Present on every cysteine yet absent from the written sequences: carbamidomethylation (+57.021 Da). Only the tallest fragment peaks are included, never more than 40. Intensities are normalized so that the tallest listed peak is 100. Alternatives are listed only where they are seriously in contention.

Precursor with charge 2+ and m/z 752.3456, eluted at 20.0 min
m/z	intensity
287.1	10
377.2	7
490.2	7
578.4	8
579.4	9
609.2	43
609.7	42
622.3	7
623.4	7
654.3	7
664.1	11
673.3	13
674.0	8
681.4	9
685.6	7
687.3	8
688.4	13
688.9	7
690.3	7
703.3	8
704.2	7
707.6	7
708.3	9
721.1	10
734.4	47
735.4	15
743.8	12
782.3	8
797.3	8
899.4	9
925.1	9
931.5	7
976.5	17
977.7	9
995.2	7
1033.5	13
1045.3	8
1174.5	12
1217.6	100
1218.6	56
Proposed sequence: SAQPSGPTAGASESEK (90%)
Modifications: none; Formula: C60H98N18O27; Bonds covered: 6 of 15; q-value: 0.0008; Protein: C-CAP/cofactor C-like domain-containing protein (AB1Y20_022998, A0AB34JCI6); Protein's organism: Prymnesium parvum
Ion assignments:
- 287.1: b3
- 579.4: y5
- 609.2: y13++
- 673.3: y14++
- 690.3: y7-NH3
- 708.3: b8-H2O
- 797.3: b9
- 976.5: y10
- 977.7: y10 iso1
- 1033.5: y11
- 1217.6: y13
- 1218.6: y13 iso1

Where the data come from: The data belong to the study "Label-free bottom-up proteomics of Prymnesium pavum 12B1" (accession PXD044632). The analysed material came from Prymnesium parvum. Conditions of this sample: strain: 12B1; material: lyophilized cell pellet; extract: tryptic peptides (urea/SDS lysate). Enzyme used for proteolysis: trypsin. Fragmentation was carried out by CID, with Orbitrap Fusion as the instrument. MS2 resolution: low (0.5 m/z tolerance).